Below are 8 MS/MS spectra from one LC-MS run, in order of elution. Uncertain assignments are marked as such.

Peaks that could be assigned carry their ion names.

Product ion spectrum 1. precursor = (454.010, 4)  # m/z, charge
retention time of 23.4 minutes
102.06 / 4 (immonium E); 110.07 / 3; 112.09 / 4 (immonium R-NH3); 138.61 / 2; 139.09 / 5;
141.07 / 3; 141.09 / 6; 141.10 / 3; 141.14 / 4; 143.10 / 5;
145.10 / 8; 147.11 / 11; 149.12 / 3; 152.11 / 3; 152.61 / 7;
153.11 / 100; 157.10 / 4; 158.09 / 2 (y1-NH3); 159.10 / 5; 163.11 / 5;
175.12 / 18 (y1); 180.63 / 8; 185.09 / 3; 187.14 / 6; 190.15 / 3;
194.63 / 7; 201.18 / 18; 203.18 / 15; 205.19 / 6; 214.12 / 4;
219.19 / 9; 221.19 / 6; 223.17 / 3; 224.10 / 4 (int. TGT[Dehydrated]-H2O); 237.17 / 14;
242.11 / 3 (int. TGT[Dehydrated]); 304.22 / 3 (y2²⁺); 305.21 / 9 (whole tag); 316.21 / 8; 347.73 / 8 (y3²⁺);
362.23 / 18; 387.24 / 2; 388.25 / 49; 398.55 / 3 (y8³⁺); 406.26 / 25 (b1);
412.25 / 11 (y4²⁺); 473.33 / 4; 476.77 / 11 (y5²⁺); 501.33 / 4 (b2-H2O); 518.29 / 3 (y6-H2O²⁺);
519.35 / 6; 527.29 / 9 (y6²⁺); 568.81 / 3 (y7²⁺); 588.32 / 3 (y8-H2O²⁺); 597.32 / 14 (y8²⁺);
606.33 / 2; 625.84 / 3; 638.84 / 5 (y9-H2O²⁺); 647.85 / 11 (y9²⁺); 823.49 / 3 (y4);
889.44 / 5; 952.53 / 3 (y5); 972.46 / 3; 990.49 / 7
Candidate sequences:
  [iTRAQ8plex]-TLTGT[Dehydrated]TEESK[iTRAQ8plex]R | weak
  [iTRAQ8plex]-TLTGTT[Dehydrated]EESK[iTRAQ8plex]R | very weak
Same sequence; the site is what is uncertain.

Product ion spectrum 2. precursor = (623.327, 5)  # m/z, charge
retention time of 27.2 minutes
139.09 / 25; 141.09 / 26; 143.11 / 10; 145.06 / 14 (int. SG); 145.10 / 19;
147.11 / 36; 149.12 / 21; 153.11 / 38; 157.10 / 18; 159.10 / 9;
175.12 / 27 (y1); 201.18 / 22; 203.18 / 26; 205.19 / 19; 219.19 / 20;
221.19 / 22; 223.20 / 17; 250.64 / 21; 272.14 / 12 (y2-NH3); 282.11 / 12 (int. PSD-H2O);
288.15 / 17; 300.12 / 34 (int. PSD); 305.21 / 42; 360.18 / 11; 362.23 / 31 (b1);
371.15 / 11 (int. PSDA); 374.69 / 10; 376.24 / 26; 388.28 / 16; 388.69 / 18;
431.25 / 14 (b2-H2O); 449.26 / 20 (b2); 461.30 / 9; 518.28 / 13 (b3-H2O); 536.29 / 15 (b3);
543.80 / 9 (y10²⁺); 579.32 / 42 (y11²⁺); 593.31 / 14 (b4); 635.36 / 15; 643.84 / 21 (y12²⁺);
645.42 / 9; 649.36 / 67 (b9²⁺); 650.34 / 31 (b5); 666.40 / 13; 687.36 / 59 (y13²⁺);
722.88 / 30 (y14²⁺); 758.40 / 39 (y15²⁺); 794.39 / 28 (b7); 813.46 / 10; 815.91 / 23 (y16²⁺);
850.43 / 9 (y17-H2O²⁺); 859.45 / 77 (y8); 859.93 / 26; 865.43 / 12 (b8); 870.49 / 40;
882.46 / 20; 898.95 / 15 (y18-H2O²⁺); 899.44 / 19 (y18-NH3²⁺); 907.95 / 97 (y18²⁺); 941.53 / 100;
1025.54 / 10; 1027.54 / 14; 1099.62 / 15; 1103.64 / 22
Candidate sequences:
  [iTRAQ8plex]-GSSGGSGAK[iTRAQ8plex]PSDAASEAARPATSTLNR as its M+1 isotope | very strong
Mods: an iTRAQ 8-plex tag on the N-terminus and an iTRAQ 8-plex tag on K9
Formula: C113[13C]14H215N41[15N]2O47
Calculated monoisotopic mass: 3110.6166 Da
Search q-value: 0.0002
Order not fixed by the main ion series: S6-G7, P10-S11, A18-R19, P20-N26

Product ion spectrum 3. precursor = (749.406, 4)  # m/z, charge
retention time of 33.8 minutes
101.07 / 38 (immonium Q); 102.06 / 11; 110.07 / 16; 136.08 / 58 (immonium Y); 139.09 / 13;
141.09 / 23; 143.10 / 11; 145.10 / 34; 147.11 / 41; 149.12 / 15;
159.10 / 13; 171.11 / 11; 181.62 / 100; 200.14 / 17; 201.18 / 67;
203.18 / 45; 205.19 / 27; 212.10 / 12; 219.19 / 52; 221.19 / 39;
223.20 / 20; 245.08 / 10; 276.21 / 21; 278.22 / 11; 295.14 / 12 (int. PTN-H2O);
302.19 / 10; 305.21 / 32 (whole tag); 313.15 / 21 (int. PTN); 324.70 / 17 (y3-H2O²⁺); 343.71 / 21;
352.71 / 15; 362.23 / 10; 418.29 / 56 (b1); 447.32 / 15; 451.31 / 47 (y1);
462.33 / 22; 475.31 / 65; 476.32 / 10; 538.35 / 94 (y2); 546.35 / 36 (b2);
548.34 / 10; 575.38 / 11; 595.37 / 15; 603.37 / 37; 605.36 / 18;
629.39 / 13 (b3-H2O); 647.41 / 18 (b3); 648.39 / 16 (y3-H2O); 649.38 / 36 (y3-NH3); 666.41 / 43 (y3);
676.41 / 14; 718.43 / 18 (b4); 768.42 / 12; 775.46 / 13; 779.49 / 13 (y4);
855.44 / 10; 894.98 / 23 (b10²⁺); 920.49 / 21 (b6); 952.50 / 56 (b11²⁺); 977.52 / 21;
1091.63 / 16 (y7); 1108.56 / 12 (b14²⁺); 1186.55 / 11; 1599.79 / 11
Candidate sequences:
  [iTRAQ8plex]-LQTASDE[Carbamidomethyl]SYK[iTRAQ8plex]DPTNIQSK[iTRAQ8plex] | weak
  [iTRAQ8plex]-LQTASD[Carbamidomethyl]ESYK[iTRAQ8plex]DPTNIQSK[iTRAQ8plex] | very weak
  [iTRAQ8plex]-LQTASDESYK[iTRAQ8plex]D[Carbamidomethyl]PTNIQSK[iTRAQ8plex] | very weak
Same sequence; the site is what is uncertain.

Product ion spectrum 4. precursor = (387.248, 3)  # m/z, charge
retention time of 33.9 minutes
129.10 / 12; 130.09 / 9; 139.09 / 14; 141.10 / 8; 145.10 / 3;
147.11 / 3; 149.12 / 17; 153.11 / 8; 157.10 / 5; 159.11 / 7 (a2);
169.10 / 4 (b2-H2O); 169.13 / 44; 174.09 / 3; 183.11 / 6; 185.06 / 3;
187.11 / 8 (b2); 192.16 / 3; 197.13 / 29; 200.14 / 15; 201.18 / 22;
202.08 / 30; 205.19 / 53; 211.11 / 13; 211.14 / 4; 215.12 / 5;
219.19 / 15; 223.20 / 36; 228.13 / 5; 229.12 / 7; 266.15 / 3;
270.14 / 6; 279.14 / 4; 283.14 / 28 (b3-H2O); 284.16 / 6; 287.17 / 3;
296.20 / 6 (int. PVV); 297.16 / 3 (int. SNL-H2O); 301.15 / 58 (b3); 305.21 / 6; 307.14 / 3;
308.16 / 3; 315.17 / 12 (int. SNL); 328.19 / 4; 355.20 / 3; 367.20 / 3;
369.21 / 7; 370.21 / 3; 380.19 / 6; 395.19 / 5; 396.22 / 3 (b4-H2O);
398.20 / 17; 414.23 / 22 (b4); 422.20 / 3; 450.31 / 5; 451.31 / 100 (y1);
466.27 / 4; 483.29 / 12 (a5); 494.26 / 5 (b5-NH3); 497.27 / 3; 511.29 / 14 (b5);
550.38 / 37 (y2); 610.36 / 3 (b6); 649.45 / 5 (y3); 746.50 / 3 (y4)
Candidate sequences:
  VSNLPVVK[iTRAQ8plex] | very strong
Mods: an iTRAQ 8-plex tag on K8
Formula: C46[13C]7H94N13[15N]O14
Calculated monoisotopic mass: 1158.7279 Da
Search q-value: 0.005
Order not fixed by the main ion series: V1-S2

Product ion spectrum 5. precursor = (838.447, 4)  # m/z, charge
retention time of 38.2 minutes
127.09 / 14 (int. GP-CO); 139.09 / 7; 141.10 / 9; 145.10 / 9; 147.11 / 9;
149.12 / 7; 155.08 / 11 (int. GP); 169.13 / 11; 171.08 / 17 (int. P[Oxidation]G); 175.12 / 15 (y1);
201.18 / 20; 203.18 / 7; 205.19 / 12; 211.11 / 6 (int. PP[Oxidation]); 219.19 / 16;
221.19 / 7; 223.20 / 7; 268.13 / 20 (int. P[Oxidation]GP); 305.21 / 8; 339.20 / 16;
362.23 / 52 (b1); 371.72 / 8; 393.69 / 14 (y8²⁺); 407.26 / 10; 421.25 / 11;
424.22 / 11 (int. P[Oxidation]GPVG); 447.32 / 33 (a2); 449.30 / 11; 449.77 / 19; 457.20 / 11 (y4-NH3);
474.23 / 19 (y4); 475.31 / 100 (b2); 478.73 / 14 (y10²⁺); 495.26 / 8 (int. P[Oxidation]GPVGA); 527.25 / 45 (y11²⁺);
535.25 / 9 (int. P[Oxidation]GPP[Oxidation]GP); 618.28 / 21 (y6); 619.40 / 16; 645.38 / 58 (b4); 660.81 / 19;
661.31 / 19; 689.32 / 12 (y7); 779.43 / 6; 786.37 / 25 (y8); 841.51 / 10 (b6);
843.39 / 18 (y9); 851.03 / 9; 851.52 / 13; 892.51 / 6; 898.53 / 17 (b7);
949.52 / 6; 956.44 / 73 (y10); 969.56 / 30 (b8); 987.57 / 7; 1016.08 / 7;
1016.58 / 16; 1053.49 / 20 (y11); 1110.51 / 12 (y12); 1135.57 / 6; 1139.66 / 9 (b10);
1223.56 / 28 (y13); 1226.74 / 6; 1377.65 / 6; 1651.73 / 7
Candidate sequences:
  [iTRAQ8plex]-GLP[Oxidation]GPVGALGLK[iTRAQ8plex]GSEGP[Oxidation]P[Oxidation]GPP[Oxidation]GPAGSP[Oxidation]GER | moderate

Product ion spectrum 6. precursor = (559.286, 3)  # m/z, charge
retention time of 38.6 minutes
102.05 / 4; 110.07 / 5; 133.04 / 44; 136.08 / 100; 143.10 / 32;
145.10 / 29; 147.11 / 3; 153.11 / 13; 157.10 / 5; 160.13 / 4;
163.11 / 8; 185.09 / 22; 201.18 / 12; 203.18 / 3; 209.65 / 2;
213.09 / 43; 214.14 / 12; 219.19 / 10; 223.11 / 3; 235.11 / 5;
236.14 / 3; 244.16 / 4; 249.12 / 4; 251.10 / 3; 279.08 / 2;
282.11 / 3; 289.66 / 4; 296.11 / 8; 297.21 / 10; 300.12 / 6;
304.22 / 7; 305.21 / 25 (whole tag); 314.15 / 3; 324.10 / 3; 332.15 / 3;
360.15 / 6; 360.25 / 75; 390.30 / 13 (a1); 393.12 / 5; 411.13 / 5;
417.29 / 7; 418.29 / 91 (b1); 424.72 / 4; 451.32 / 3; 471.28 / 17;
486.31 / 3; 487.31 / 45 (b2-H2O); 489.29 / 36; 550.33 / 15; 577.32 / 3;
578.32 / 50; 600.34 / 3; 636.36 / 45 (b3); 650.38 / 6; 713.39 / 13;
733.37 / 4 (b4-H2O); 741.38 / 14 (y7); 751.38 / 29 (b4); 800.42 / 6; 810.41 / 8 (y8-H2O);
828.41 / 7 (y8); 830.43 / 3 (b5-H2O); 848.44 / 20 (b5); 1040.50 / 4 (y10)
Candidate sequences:
  [iTRAQ8plex]-LSMDPSSPGDPLR | very weak

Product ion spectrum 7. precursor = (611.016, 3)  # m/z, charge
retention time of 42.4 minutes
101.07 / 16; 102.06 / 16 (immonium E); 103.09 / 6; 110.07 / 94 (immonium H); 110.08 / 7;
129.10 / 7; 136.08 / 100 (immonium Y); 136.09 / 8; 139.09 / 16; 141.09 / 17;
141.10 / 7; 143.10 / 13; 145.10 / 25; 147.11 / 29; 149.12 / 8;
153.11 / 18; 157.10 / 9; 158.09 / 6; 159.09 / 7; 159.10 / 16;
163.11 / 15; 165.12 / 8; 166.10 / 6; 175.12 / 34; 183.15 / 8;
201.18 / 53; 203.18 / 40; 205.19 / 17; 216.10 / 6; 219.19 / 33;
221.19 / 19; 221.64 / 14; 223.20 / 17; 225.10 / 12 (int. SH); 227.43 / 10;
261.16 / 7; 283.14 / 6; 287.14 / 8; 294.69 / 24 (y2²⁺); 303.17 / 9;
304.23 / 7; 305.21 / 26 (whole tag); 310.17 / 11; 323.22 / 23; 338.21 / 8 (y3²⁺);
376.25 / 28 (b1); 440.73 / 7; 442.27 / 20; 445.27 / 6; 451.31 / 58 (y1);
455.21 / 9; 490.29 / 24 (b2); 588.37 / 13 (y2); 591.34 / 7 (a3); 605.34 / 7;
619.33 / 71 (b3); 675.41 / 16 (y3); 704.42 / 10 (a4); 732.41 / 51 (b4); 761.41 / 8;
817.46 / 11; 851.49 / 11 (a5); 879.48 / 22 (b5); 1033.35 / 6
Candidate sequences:
  [iTRAQ8plex]-ANELFYLSHK[iTRAQ8plex] as its M+1 isotope | very strong
Mods: an iTRAQ 8-plex tag on the N-terminus and an iTRAQ 8-plex tag on K10
Formula: C71[13C]14H132N20[15N]2O22
Calculated monoisotopic mass: 1829.0297 Da
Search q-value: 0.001
Order not fixed by the main ion series: Y6-L7

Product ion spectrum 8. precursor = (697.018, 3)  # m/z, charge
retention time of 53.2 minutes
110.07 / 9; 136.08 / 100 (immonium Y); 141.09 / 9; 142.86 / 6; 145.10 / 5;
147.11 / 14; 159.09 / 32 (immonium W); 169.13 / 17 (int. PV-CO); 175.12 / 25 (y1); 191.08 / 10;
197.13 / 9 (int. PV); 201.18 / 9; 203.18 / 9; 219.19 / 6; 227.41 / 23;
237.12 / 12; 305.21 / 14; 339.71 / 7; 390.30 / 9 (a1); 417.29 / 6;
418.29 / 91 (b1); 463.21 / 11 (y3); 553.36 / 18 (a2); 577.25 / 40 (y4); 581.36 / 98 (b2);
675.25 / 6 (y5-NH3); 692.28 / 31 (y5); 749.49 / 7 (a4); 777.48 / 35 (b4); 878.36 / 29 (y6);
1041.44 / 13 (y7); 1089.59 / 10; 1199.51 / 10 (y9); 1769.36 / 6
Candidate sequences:
  [iTRAQ8plex]-IYPVLGTYWDNC[Propionamide]NR | moderate

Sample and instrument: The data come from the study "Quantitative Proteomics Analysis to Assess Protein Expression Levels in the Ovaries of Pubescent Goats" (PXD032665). The sample derives from Capra hircus. Experimental condition: strain: Anhui white goat; material: ovary; itraq mix: prepubertal and pubertal ovaries. Proteins were digested with trypsin. Instrument: Q Exactive HF.